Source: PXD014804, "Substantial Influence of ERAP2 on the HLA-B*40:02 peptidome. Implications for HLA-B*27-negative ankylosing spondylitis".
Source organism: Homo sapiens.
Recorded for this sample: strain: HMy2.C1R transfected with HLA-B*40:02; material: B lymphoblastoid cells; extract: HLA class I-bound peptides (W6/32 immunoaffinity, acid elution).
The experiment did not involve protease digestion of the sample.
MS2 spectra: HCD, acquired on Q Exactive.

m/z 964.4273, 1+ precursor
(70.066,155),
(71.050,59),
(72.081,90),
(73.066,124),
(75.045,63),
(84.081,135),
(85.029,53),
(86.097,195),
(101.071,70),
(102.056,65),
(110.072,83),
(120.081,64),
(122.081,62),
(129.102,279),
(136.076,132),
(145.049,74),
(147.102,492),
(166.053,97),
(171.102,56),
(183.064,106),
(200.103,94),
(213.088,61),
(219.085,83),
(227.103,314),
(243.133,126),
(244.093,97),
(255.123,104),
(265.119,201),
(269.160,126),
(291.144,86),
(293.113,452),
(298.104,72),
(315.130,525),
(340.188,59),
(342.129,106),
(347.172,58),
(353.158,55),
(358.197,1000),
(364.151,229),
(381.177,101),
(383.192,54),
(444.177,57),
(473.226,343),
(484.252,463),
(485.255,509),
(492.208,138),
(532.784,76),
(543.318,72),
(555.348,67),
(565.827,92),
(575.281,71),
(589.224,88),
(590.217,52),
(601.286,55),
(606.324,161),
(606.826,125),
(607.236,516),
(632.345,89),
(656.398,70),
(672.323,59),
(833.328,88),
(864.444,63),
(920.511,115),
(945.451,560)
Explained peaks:
70.066	imm P
86.097	imm L/I
101.071	imm Q
102.056	imm E
136.076	imm Y
243.133	y2-H2O
265.119	a2
293.113	b2
315.130	internal AQD
340.188	y3-H2O
342.129	internal DPE
358.197	y3
364.151	b3
473.226	y4
492.208	b4
589.224	b5-H2O
590.217	b5-NH3
601.286	y5
607.236	b5
672.323	y6
833.328	b7
Peptide: YEAQDPEI (prob. 99%)
Calculated mass: 963.4185 Da; Matched intensity: 45%; Backbone bonds with an ion: 5 of 7; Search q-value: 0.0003; Species: Homo sapiens; Measured neutral mass: 963.420 Da; Stretches of unproven order: Y1-E2, P6-E7